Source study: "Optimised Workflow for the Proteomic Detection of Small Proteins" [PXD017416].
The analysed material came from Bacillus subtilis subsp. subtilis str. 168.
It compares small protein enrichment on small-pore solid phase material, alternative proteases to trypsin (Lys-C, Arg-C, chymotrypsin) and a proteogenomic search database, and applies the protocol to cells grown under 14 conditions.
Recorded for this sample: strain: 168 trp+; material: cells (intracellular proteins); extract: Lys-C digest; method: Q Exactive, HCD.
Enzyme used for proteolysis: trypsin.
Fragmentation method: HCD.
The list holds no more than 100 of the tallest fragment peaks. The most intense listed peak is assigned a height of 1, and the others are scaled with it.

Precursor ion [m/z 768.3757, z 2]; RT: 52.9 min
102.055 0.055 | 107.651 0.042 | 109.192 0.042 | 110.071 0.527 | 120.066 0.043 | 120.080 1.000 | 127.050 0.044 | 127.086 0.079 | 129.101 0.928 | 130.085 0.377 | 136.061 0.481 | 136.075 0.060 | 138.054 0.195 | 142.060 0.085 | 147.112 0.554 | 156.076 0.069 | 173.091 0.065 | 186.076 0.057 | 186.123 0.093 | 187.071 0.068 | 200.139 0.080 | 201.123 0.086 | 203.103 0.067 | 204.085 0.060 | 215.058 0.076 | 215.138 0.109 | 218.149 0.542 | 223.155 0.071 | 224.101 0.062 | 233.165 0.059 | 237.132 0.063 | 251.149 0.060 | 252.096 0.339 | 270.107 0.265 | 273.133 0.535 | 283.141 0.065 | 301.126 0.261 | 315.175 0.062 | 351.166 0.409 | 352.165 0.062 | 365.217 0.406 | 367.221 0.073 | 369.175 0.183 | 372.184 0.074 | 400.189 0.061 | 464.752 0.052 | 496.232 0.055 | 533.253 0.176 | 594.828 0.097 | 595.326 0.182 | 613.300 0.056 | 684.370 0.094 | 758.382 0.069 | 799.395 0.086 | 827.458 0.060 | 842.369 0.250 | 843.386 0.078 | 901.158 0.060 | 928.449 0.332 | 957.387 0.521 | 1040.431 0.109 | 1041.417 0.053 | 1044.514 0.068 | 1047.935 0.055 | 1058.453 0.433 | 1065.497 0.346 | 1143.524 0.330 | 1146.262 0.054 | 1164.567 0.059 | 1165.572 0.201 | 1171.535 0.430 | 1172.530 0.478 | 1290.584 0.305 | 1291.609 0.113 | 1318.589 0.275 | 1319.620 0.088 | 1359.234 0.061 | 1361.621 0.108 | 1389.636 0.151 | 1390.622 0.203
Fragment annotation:
y_1: 147.112
y_2: 218.149
y_3: 365.217
b_2: 187.071
b_4: 400.189
b_6: 613.300
b_9: 842.369
b_10: 957.387
b_11: 1058.453
b_12: 1171.535
b_13: 1318.589
b_14: 1389.636
y_1-H2O: 129.101
y_1-NH3: 130.085
y_2-H2O: 200.139
y_2-NH3: 201.123
b_11-H2O: 1040.431
b_11-NH3: 1041.417
a_4: 372.184
imm. E: 102.055
imm. F: 120.080
b_12 isotope: 1172.530
Best match: GENVGRGGDDTLFAK
Estimated confidence: firm
Mods: none
Molecular formula: C64H102N20O24
Share of listed intensity explained: 46%
Cleavages seen: 9 of 14
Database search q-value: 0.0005
Protein's organism: Bacillus subtilis
Measured neutral mass: 1534.737 Da
Cleavage: one end was not made by the enzyme
Order not shown by the fragments: G1-E2, N3-V4, G5-R6, G7-D9